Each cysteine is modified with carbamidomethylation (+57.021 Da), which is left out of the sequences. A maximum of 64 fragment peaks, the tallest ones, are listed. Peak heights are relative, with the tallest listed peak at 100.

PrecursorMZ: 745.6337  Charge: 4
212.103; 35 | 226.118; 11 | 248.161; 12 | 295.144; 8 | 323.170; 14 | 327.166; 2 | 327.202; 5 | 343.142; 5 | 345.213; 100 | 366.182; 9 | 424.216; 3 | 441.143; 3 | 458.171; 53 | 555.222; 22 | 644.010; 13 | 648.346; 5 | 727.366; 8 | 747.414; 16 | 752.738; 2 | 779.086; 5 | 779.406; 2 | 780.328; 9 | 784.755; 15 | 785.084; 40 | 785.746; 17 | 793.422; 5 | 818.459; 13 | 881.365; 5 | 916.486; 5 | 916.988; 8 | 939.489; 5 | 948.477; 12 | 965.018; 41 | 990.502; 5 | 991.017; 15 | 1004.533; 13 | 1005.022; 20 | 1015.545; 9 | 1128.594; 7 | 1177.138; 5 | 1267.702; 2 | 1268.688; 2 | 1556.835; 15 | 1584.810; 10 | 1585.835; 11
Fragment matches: 248.161 = y_2+, 323.170 = PPQ internal, 327.166 = PQT internal, 327.202 = y_3-H2O+, 343.142 = PNM internal, 345.213 = y_3+, 424.216 = PPQT internal, 458.171 = PNMD internal, 555.222 = PNMDP internal, 784.755 = y_22+++, 785.084 = y_22+++ 13C, 916.486 = y_17++, 916.988 = y_17++ 13C, 965.018 = y_18++, 1015.545 = y_19++, 1267.702 = y_12+
Peptide: VAPNMDPPQTPSAFMKPRPSTPSSIPTK 90%
Modified residues: none
Elemental formula: C131H211N35O40S2
Calculated monoisotopic mass: 2978.4994 Da
Precursor mass error: +2.1 ppm
Share of listed intensity explained: 54%
Backbone bonds with an ion: 7 of 27
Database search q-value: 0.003

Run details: Sample organism: Arabidopsis thaliana. The sample: strain: Col-0; material: roots; treatment: naphthyl acetic acid; dose: 5 µM; time: 3 days after treatment (17 days growth); medium: 0.3x Murashige and Skoog, 1% sucrose, liquid; extract: anti-GFP co-immunoprecipitation of crosslinked microsomes. Enzyme used for proteolysis: trypsin. What were the spectra measured on? Q Exactive.